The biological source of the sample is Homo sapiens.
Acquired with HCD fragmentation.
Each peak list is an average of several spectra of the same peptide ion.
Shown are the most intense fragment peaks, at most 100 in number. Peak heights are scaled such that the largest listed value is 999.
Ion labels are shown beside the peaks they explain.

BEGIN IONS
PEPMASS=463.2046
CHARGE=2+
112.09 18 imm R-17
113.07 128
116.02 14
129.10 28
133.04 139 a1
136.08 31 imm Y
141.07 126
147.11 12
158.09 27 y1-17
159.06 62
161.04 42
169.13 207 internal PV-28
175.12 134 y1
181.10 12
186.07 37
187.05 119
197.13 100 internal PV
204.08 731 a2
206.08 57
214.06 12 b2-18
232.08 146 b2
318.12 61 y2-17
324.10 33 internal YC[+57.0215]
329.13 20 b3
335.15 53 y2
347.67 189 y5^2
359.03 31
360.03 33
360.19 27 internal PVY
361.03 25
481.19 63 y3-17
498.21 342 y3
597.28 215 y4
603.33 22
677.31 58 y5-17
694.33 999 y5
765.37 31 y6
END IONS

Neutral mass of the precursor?
924.395 Da, i.e. (m/z − 1.00728) × 2.

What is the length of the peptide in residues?
It contains 7 residues.

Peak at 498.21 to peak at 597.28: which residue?
Delta = 99.07; match: valine (V) (residue mass 99.07).

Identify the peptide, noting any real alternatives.
C[+57.0215]APVYC[+57.0215]R [secure, 99%]

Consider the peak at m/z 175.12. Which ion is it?
It is y1 at m/z 175.12: the last residue (R), charge 1+.

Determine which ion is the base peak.
That's y5 at m/z 694.33, in other words the last 5 residues (PVYCR), charge 1+.

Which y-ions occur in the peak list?
y1, y2, y3, y4, y5 and y6.